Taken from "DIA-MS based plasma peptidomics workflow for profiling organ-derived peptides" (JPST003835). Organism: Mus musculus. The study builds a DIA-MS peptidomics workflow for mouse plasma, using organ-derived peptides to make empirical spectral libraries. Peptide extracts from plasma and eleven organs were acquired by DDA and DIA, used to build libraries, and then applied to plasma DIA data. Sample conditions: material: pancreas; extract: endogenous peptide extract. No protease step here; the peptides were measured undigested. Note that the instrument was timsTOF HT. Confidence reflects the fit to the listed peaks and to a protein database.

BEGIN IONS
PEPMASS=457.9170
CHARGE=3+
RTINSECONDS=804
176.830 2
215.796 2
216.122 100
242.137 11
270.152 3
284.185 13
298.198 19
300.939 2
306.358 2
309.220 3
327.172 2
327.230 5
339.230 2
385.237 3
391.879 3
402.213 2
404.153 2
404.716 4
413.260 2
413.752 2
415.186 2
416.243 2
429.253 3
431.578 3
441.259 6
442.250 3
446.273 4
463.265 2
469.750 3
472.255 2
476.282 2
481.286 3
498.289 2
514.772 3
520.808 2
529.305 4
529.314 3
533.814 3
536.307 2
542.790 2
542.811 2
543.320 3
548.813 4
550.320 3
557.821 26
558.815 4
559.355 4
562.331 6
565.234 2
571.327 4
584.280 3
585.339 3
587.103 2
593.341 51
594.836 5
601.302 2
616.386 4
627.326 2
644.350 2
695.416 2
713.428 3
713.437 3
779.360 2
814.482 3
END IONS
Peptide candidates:
#1 GEAGSRTPGLGRIT (near certain, 99%)
Modified residues: none
Chemical formula: C56H98N20O20
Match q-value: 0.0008
Source protein: Inactive pancreatic lipase-related protein 1 (Pnliprp1, Q5BKQ4)
Measured neutral mass: 1370.729 Da
Fragment matches:
  402.213 internal GSRT
  429.253 y4-NH3
  446.273 y4
  481.286 internal PGLGR
  529.305 y10++
  548.813 y11-H2O++
  557.821 y11++
  559.355 y5
  593.341 y12++
  616.386 y6
  695.416 y7-H2O
  713.428 y7
  814.482 y8